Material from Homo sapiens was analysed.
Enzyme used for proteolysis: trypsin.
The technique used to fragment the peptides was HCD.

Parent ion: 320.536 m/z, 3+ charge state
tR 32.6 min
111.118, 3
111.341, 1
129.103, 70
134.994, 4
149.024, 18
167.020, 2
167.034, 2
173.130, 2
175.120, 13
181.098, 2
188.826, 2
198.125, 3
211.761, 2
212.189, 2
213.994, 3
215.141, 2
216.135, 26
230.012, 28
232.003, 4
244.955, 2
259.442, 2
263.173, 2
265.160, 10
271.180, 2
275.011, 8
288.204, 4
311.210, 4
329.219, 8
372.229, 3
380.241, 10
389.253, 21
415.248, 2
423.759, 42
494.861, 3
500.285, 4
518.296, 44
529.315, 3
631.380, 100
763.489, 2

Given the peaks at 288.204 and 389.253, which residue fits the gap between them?
Gap of 101.049 observed, consistent with residue mass 101.048 for threonine (T).

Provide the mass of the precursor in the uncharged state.
958.586 Da. Working: subtract the proton mass 1.00728 from the m/z, then multiply by 3.

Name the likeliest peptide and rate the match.
1) LSKIETLR [almost certain, 99%]

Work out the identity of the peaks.
631.380 (y5), 518.296 (y4), 423.759 (y7 2+), 216.135 (int SK), 389.253 (y3), 175.120 (y1), 380.241 (y6 2+), 329.219 (b3), 500.285 (y4-H2O), 288.204 (y2), 311.210 (b3-H2O), 198.125 (int SK-H2O), 372.229 (y3-NH3), 415.248 (y7-NH3 2+), 271.180 (y2-NH3), 173.130 (a2), 215.141 (int TL)

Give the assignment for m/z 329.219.
m/z 329.219 = b3; the first 3 residues (LSK), charge 1+.

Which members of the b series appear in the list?
b3.

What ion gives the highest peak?
Assignment for m/z 631.380: y5, i.e. the last 5 residues (IETLR), charge 1+.

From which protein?
Neurogenic differentiation factor 6 (NEUROD6, Q96NK8), residues 130 to 137; it is shared, with other genes numbering 4.